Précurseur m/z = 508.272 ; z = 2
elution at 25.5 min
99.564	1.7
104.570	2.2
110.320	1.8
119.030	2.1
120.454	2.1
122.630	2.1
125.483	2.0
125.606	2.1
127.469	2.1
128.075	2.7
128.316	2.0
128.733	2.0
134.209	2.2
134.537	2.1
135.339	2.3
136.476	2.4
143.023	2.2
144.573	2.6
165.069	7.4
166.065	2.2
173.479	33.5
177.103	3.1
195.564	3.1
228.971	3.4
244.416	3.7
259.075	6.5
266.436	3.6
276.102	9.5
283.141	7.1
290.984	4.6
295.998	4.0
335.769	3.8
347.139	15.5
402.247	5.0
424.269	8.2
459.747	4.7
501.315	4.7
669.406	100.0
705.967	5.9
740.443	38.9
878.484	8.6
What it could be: {"M(ox)QAPAVRQV": "very high"}
PTMs: oxidation on M1 | Theoretical neutral mass: 1014.5280 Da | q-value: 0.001 | Protein match: Activating transcription factor 7-interacting protein 1 (ATF7IP, Q6VMQ6) | Location: 1081-1089 | Protein's organism: Homo sapiens | Neutral mass: 1014.529 Da | Residues the ladder does not order: M1-Q2, P4-A5, R7-V9
Peak identities: 669.406 = y6; 740.443 = y7; 347.139 = b3; 276.102 = b2; 424.269 = internal-PAVR; 283.141 = b3-CH4SO; 259.075 = b2-NH3; 402.247 = y3; 501.315 = y4

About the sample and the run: Source organism: Homo sapiens. Sample conditions: run type: fraction series; strain: SK-N-MC expressing HLA-A*02:01; material: cells; health: Ewing sarcoma; treatment: untreated; extract: HLA class I peptides (bb7.2 immunoprecipitation); fraction: 2. Sample preparation did not include digestion with a protease. MS/MS acquired on Orbitrap Fusion.